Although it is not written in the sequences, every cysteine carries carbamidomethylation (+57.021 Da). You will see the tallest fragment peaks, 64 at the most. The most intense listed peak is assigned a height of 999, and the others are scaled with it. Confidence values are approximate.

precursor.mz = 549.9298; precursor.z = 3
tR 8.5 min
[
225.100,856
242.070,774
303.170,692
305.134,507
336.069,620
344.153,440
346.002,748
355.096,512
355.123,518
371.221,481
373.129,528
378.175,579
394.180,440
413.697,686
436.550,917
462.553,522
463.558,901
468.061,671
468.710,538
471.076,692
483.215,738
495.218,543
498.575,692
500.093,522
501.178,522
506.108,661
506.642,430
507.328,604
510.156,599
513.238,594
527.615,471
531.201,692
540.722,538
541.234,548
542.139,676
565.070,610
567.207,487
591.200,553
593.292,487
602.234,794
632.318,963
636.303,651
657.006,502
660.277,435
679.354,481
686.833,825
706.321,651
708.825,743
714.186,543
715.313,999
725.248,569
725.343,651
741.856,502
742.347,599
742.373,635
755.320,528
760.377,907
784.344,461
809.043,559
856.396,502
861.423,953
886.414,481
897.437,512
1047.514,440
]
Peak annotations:
371.221  y3-18
394.180  b7^2
632.318  y5
636.303  y11^2
686.833  y12^2
741.856  y13-18^2
742.347  b13-18^2
742.373  y6-18
760.377  y6
861.423  y7
1047.514  y9
Rank 1: FQTSHSVTQNEELK (90%)
Modified residues: none | Error: -13.6 ppm | Backbone bonds with an ion: 6 of 13 | Order not shown by the fragments: F1-Q2, S4-H5, S6-V7, N10-K14

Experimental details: Conditions of this sample: organism: Macaca fascicularis; material: sperm. The protein sample was treated with trypsin for digestion. Measured on timsTOF Pro.